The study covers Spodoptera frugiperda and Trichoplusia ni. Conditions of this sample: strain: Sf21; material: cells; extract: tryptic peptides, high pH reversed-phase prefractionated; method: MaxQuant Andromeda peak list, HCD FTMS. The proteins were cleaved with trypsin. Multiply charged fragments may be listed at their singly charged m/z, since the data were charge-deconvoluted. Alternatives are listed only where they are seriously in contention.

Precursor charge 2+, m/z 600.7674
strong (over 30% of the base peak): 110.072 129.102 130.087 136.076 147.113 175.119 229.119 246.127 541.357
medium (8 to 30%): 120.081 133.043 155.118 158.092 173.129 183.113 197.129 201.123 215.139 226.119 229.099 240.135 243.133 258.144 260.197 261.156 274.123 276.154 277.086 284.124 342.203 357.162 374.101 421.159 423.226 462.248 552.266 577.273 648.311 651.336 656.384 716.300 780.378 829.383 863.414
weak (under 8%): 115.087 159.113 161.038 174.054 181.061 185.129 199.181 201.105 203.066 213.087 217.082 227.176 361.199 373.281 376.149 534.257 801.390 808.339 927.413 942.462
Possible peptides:
1) C[Carbamidomethyl]LM[Oxidation]EVEFEK 99%
Formula: C51H81N11O18S2
Calculated mass: 1199.5202 Da
Precursor error: -0.0 ppm
Intensity explained: 41%
What each peak is: immonium F = 120.081, y1-H2O = 129.102, y1-NH3 = 130.087, a1 = 133.043, y1 = 147.113, a2 = 246.127, y2-H2O = 258.144, b2 = 274.123, y2 = 276.154, b3-CH4SO = 357.162, b3 = 421.159, y3 = 423.226, y4-H2O = 534.257, y4 = 552.266, y5 = 651.336, y6 = 780.378, y7-CH4SO = 863.414, y7 = 927.413